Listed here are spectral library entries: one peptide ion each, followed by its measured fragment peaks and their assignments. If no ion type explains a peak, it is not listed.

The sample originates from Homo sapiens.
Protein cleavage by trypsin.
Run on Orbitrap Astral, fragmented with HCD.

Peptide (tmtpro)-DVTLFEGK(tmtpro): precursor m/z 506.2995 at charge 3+
ion at 120.081, 100 (immonium F)
ion at 226.162, 8 (y1²⁺)
ion at 249.123, 9 (internal FE-CO)
ion at 254.673, 5 (y2²⁺)
ion at 261.160, 2 (internal LF)
ion at 277.118, 9 (internal FE)
ion at 305.213, 9 (whole tag)
ion at 310.682, 1 (y3-NH3²⁺)
ion at 334.138, 2 (internal FEG)
ion at 420.241, 22 (b1)
ion at 451.319, 16 (y1)
ion at 491.313, 3 (a2)
ion at 508.341, 63 (y2)
ion at 519.308, 19 (b2)
ion at 592.362, 3 (a3)
ion at 602.347, 38 (b3-H2O)
ion at 619.373, 8 (y3-H2O)
ion at 620.357, 55 (b3)
ion at 637.384, 26 (y3)
ion at 705.444, 8 (a4)
ion at 715.427, 9 (b4-H2O)
ion at 733.441, 49 (b4)
ion at 784.454, 6 (y4)
ion at 852.516, 1 (a5)
ion at 880.508, 6 (b5)
Probability: 0.99

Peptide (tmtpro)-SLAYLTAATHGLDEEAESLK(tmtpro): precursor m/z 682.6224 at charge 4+
ion at 110.071, 17 (immonium H)
ion at 136.075, 24 (immonium Y)
ion at 305.215, 12 (whole tag)
ion at 451.319, 100 (y1)
ion at 505.329, 15 (b2)
ion at 564.407, 32 (y2)
ion at 576.370, 28 (b3)
ion at 651.432, 35 (y3)
ion at 695.880, 20 (b11²⁺)
ion at 739.431, 26 (b4)
ion at 809.943, 24 (b13²⁺)
ion at 852.511, 11 (b5)
ion at 874.459, 39 (b14²⁺)
ion at 929.986, 14 (b15-H2O²⁺)
ion at 938.981, 32 (b15²⁺)
ion at 953.565, 13 (b6)
ion at 974.509, 45 (b16²⁺)
ion at 1196.701, 18 (b9)
Probability: 0.99

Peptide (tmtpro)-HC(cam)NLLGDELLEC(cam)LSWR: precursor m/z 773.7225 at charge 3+
ion at 110.071, 10 (immonium H)
ion at 159.092, 9 (immonium W)
ion at 275.079, 10 (internal C(cam)N)
ion at 301.655, 20 (b2²⁺)
ion at 344.178, 17 (y2-NH3)
ion at 358.676, 92 (b3²⁺)
ion at 361.195, 23 (y2)
ion at 414.277, 14 (a1)
ion at 415.217, 100 (b4²⁺)
ion at 442.273, 43 (b1)
ion at 471.766, 15 (b5²⁺)
ion at 544.288, 13 (y4-NH3)
ion at 557.784, 73 (b7²⁺)
ion at 603.304, 10 (y9²⁺)
ion at 721.345, 33 (y5)
ion at 829.427, 34 (b4)
ion at 850.381, 32 (y6)
ion at 851.386, 34 (y6 iso1)
ion at 963.466, 44 (y7)
ion at 1320.628, 43 (y10)
ion at 1377.632, 11 (y11)
Probability: 0.99